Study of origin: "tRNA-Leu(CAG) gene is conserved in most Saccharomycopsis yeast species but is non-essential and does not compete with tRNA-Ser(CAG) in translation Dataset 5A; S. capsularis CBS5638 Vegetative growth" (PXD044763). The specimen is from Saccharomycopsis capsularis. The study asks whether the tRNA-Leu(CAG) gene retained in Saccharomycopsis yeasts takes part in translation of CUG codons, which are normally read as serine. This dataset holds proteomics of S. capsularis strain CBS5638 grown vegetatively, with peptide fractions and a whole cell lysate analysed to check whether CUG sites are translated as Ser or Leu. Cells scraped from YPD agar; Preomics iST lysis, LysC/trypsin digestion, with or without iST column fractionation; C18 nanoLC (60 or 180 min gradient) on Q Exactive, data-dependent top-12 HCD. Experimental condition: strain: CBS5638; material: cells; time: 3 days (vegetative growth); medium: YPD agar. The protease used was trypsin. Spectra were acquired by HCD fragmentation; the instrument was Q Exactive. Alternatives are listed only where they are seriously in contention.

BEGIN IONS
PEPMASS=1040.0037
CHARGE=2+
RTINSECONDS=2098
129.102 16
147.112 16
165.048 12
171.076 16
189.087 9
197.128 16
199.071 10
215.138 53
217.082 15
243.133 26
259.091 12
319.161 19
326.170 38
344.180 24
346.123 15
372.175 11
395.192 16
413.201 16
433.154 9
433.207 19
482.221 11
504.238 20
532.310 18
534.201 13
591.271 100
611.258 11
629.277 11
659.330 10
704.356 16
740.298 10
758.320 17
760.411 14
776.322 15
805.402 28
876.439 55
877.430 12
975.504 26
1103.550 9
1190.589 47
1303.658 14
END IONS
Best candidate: EITSSEEISQVATISANGDK 99%
Modified residues: none | Monoisotopic mass: 2078.0015 Da | Bond coverage: 14 of 19 | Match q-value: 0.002 | Order taken from the database: E1-I2, S4-E7, G18-D19
Ion assignments:
* 591.271 = y6
* 876.439 = y9
* 215.138 = a2
* 1190.589 = y12
* 326.170 = b3-H2O
* 805.402 = y8
* 975.504 = y10
* 243.133 = b2
* 344.180 = b3
* 504.238 = y5
* 319.161 = y3
* 433.207 = y4
* 758.320 = b7-H2O
* 704.356 = y7
* 129.102 = y1-H2O
* 147.112 = y1
* 171.076 = int. TS-H2O
* 413.201 = b4-H2O
* 217.082 = int. SE
* 346.123 = int. SEE
* 776.322 = b7
* 259.091 = int. EE
* 372.175 = int. EEI
* 629.277 = b6-H2O
* 199.071 = int. SE-H2O
* 1103.550 = y11
* 189.087 = int. TS
* 433.154 = int. SSEE